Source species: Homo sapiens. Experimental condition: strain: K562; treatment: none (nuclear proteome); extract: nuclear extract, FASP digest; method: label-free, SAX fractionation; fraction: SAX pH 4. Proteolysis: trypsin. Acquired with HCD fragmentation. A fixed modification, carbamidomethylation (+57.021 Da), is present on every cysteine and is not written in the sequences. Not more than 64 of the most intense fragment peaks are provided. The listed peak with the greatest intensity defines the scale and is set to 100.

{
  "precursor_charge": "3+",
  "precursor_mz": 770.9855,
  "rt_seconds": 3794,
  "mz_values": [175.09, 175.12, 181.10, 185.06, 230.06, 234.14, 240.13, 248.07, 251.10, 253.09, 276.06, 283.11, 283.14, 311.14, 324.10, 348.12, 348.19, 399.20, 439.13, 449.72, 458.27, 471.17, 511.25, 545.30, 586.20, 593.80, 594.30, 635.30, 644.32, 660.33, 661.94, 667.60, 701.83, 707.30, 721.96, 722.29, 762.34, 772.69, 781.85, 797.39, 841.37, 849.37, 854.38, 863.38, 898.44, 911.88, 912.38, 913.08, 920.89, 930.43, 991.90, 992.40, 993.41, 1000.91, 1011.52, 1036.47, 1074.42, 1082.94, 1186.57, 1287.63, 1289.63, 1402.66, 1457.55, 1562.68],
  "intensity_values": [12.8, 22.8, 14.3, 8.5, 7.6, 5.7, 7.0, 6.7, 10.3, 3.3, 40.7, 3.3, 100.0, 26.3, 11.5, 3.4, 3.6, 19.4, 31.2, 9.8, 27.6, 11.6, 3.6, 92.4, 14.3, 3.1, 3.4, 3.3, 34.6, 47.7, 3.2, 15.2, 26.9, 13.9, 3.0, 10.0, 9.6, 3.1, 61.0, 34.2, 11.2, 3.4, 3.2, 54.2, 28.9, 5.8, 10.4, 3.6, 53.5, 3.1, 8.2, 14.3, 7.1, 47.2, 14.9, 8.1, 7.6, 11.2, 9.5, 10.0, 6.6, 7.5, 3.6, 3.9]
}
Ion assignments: 175.12: y1, 1287.63: y10, 644.32: y10 2+, 1402.66: y11, 701.83: y11 2+, 1562.68: y12, 781.85: y12 2+, 863.38: y13 2+, 920.89: y14 2+, 1000.91: y15 2+, 667.60: y15 3+, 311.14: b2, 471.17: b3, 586.20: b4, 635.30: y10-H2O 2+, 854.38: y13-H2O 2+, 911.88: y14-H2O 2+, 912.38: y14-NH3 2+, 991.90: y15-H2O 2+, 992.40: y15-NH3 2+, 283.14: a2, 248.07: internal CD-CO, 253.09: internal HN(+0.98), 276.06: internal CD, 324.10: internal YC
Best hit: YFCDYCDRSFQDNLHN(+0.98)R
Estimated confidence: 50%
Not ruled out: YFCDYCDRSFQDN(+0.98)LHNR (25%); YFCDYCDRSFQ(+0.98)DNLHNR (10%)
The fragments leave the site open.